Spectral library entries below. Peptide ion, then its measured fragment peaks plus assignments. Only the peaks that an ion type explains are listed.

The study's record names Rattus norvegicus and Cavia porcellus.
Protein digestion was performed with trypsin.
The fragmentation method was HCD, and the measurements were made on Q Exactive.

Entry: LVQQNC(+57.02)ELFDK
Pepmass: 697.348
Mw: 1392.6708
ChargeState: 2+
mz: [101.072, 120.081, 129.103, 130.087, 133.044, 147.113, 185.165, 213.160, 228.135, 243.109, 244.130, 245.114, 257.125, 262.140, 263.103, 275.081, 290.081, 341.219, 371.169, 386.114, 403.169, 404.124, 409.210, 522.294, 582.265, 633.328, 651.338, 811.367, 908.376, 925.412, 1036.443]
intensity: [422, 190, 301, 225, 47, 369, 999, 189, 87, 40, 74, 55, 93, 507, 38, 138, 159, 61, 106, 77, 107, 177, 418, 238, 89, 48, 87, 84, 40, 131, 76]
assignment: ["imm. Q", "imm. F", "y1-18", "y1-17", "imm. C(cam)", "y1", "a2", "b2", "internal VQ", "internal QN", "y2-18", "y2-17", "internal QQ", "y2", "internal FD", "internal NC(+57.02)", "internal C(+57.02)E", "b3", "internal QQN", "internal NC(+57.02)E-18", "internal C(+57.02)EL", "internal NC(+57.02)E", "y3", "y4", "y9-18(2+)", "y5-18", "y5", "y6", "y7-17", "y7", "y8-17"]
Estimated probability: 99%

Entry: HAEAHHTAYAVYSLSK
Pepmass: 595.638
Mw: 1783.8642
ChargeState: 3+
mz: [129.103, 130.088, 136.077, 147.114, 181.110, 209.105, 216.137, 234.147, 235.109, 239.117, 320.137, 338.148, 342.157, 347.231, 381.189, 383.675, 392.681, 409.186, 419.197, 428.200, 500.726, 501.228, 509.732, 518.251, 536.245, 545.251, 546.248, 585.780, 586.285, 597.327, 696.400, 1001.541]
intensity: [999, 290, 636, 476, 277, 609, 162, 733, 166, 153, 270, 283, 167, 139, 136, 341, 176, 427, 219, 351, 183, 192, 427, 550, 539, 879, 900, 160, 168, 286, 168, 130]
assignment: ["y1-18", "y1-17", "imm. Y", "y1", "a2", "b2", "y2-18", "y2", "internal AY", "internal HT", "b3-18", "b3", "b6(2+)", "y3", "a4", "b7-18(2+)", "b7(2+)", "b4", "b8-18(2+)", "b8(2+)", "b9-18(2+)", "b9-18(2+) M+1", "b9(2+)", "a5", "b10-18(2+)", "b10(2+)", "b5", "b11-18(2+)", "b11-18(2+) M+1", "y5", "y6", "y9"]
Estimated probability: 99%

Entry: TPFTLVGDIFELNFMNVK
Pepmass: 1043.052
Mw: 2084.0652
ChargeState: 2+
mz: [147.113, 171.113, 181.098, 187.145, 197.129, 199.109, 201.124, 213.160, 215.140, 217.134, 228.135, 229.119, 231.115, 245.130, 246.092, 246.182, 249.124, 261.161, 262.120, 277.119, 286.140, 328.166, 343.200, 346.178, 357.180, 360.226, 390.206, 429.214, 447.227, 491.267, 504.247, 542.301, 560.311, 638.334, 752.381, 831.428, 865.464, 1141.580, 1426.713, 1525.768]
intensity: [208, 369, 142, 151, 188, 442, 211, 127, 254, 380, 206, 124, 190, 377, 166, 156, 217, 150, 140, 222, 170, 999, 187, 809, 115, 247, 148, 602, 445, 297, 118, 407, 156, 257, 306, 170, 269, 119, 274, 127]
assignment: ["y1", "a2", "b2-18", "internal TL-28", "internal TL-18", "b2", "internal DI-28", "internal LV", "internal TL", "internal PF-28", "internal LN", "internal DI", "internal FT-18", "internal PF", "internal MN", "y2", "internal FT", "internal IF", "internal NF", "internal FE", "internal GDI", "b3-18", "y3-17", "b3", "internal ELN", "y3", "internal IFE", "b4-18", "b4", "y4", "internal FELN", "b5-18", "b5", "y5", "y6", "b8", "y7", "y9", "y12", "y13"]
Estimated probability: 99%

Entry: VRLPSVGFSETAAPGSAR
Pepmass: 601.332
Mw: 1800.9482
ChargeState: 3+
mz: [158.094, 175.121, 226.120, 239.153, 244.136, 390.213, 470.239, 487.266, 558.305, 624.427, 629.342, 652.423, 709.444, 730.393, 828.519, 856.512, 859.438]
intensity: [154, 697, 203, 118, 247, 174, 213, 999, 449, 150, 428, 162, 473, 363, 299, 228, 172]
assignment: ["y1-17", "y1", "internal APG", "b2-17", "y5(2+)", "y4", "y5-17", "y5", "y6", "a6", "y7", "b6", "b7", "y8", "a8", "b8", "y9"]
Estimated probability: 99%